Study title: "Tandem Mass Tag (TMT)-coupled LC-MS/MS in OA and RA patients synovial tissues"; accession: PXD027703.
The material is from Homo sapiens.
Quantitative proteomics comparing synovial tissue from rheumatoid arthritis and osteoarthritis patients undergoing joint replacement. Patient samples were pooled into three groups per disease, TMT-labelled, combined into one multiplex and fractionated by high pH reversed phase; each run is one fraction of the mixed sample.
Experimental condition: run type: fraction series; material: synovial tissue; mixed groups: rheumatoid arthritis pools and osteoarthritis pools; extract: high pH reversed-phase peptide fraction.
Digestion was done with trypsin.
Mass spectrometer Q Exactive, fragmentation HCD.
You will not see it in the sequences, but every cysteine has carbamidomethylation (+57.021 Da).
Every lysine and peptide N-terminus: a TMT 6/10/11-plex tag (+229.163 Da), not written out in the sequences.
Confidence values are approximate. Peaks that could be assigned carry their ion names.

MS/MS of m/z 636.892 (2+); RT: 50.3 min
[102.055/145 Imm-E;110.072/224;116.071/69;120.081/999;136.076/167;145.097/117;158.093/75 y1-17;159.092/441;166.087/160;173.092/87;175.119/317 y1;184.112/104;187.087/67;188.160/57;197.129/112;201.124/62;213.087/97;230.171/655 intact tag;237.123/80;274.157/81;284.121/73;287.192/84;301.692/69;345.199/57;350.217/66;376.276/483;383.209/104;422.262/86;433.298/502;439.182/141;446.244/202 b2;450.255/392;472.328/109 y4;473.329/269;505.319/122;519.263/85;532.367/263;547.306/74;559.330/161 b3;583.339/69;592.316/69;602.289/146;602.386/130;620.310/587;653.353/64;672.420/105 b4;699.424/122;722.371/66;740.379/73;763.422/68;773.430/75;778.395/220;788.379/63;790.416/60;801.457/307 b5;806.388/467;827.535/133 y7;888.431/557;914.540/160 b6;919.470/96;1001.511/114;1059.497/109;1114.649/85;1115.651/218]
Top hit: TDLIELLAR - high, 90%
Modifications: only the fixed ones
Molecular formula: C54[13C]4H102N13[15N]O17
Intensity explained: 20%
Bond coverage: 6 of 8
From protein: Protein furry homolog-like (FRYL, O94915)
Residues: 575-583
Organism: Homo sapiens
Precursor neutral mass: 1271.769 Da
Order not shown by the fragments: T1-D2, L7-A8
Looks chimeric with: GYPPEDIFNLVGK [z=3] - y1 at 376.276; y2 at 433.298; b2 at 450.255; y3 at 532.367; b3 at 547.306; b6 at 888.431; b7 at 1001.511